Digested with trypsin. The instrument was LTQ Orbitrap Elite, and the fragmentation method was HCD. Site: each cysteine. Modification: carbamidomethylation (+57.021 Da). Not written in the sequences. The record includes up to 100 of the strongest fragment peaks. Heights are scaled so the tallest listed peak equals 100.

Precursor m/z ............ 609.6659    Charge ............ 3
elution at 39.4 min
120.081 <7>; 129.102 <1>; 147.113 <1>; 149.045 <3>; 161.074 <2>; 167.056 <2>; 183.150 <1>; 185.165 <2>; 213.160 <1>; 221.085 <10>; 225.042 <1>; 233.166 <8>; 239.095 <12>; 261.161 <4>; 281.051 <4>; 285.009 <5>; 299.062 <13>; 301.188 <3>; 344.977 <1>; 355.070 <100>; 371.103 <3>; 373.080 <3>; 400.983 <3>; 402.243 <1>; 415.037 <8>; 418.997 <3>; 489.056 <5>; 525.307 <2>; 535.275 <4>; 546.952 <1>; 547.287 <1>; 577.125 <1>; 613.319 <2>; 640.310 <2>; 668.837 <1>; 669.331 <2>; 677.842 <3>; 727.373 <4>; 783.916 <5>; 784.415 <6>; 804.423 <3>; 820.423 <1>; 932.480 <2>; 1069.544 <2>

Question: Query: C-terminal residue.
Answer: Arginine, symbol R.

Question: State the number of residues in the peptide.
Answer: Peptide length = 16 residues.

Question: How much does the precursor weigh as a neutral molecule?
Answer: A neutral mass of 1825.976 Da follows from (m/z − 1.00728) × 3.

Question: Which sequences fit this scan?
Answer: FLLVEGVHQSTVDNLR
Confidence: 99%

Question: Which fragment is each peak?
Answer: 120.081 = imm F, 233.166 = a2, 261.161 = b2, 402.243 = y3, 535.275 = y9^2, 547.287 = b10-NH3^2, 613.319 = y11^2, 668.837 = y12-H2O^2, 669.331 = y12-NH3^2, 677.842 = y12^2, 727.373 = y13^2, 783.916 = y14^2, 784.415 = y14^2 iso1, 804.423 = y7, 932.480 = y8, 1069.544 = y9